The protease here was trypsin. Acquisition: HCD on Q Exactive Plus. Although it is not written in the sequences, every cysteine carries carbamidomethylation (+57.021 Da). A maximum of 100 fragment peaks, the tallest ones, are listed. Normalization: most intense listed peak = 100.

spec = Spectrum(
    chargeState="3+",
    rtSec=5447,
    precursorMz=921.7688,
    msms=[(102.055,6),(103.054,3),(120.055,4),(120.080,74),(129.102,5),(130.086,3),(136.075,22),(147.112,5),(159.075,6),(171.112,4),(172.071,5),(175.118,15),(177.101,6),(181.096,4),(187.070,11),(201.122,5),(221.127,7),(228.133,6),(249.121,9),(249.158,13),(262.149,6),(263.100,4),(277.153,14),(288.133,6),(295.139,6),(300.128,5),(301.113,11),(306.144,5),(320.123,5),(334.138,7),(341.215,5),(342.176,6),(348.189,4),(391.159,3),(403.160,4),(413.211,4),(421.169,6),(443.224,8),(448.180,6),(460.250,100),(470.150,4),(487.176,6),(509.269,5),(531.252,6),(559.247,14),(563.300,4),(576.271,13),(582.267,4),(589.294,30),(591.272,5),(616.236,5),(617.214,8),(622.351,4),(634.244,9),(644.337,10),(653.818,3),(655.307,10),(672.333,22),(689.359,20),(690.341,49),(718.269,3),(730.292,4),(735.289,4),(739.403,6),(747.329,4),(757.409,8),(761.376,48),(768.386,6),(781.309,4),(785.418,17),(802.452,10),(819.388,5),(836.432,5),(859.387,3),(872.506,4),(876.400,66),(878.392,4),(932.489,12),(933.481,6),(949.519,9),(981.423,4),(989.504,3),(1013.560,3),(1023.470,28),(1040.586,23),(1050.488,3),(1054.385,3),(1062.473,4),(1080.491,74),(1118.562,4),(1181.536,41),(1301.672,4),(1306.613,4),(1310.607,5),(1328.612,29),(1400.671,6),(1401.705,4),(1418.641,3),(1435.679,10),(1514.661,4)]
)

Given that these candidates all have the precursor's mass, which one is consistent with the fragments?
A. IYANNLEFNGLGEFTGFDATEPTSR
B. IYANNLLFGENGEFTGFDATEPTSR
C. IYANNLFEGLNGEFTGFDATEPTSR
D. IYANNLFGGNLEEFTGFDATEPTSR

IYANNLLFGENGEFTGFDATEPTSR (B). Series b and y, matched ions: 18 for A, 21 for B, 19 for C and 18 for D.

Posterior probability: 0.99
Ions assigned: 175.12 y1, 262.15 y2, 460.25 y4, 589.29 y5, 690.34 y6, 761.38 y7, 876.40 y8, 1023.47 y9, 1080.49 y10, 1181.54 y11, 591.27 y11++, 1328.61 y12, 1514.66 y14, 981.42 y18++, 277.15 b2, 348.19 b3, 576.27 b5, 689.36 b6, 802.45 b7, 949.52 b8, 1435.68 b13, 443.22 y4-NH3, 859.39 y8-NH3, 1062.47 y10-H2O, 582.27 y11-H2O++, 1310.61 y12-H2O, 559.25 b5-NH3, 672.33 b6-NH3, 785.42 b7-NH3, 932.49 b8-NH3, 989.50 b9-NH3, 1118.56 b10-NH3, 1418.64 b13-NH3, 249.16 a2, 159.08 TG internal, 172.07 NG internal, 187.07 GE internal, 221.13 FT-CO internal, 228.13 NL internal, 249.12 FT internal, 263.10 FD internal, 288.13 FTG-H2O internal, 300.13 ANN internal, 301.11 GEN internal, 306.14 FTG internal, 320.12 GFD internal, 334.14 FGE internal, 341.22 NLL internal, 342.18 NNL internal, 391.16 GFDA internal, 413.21 ANNL internal, 421.17 TGFD internal, 448.18 FGEN internal, 102.06 Imm-E, 120.08 Imm-F, 136.08 Imm-Y